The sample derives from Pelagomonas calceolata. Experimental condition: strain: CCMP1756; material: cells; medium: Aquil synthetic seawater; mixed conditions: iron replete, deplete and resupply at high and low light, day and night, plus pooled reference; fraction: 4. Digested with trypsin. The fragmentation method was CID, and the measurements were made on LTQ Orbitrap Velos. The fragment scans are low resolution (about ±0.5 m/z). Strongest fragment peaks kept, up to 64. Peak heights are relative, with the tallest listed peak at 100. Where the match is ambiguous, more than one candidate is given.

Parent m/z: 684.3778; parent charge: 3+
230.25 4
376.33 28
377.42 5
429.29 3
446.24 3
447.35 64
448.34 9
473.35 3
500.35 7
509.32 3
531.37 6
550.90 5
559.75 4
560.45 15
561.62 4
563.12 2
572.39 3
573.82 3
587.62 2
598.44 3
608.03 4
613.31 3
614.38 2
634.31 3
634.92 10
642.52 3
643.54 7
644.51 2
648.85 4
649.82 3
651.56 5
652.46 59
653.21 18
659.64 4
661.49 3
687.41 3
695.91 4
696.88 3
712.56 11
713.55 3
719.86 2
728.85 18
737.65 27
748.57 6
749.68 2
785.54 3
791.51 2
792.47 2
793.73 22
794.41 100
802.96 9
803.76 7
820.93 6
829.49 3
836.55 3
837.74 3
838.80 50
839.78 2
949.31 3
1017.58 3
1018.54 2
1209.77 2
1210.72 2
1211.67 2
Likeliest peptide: (+229.16)-AGDVAC(+57.02)TLTNASTLAK(+229.16)
Estimated confidence: near certain
Not ruled out: none found
Theoretical neutral mass: 2050.1134 Da; Backbone bonds with an ion: 8 of 15; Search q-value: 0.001; Protein: TATA-binding protein interacting (TIP20) domain-containing protein (PECAL_5P16720, A0A8J2X381); Precursor neutral mass: 2050.112 Da
Marked peaks: y2+ at 447.35 | b11++ at 652.46 | b15++ at 838.80 | y1+ at 376.33 | b13-H2O++ at 737.65 | y3+ at 560.45 | y2+ iso1 at 448.34 | b14++ at 802.96 | y5+ at 748.57 | y1+ iso1 at 377.42 | y3+ iso1 at 561.62 | b4+ at 572.39 | b8+ at 1017.58 | y4+ at 661.49 | b3+ at 473.35 | b8+ iso1 at 1018.54 | y5+ iso1 at 749.68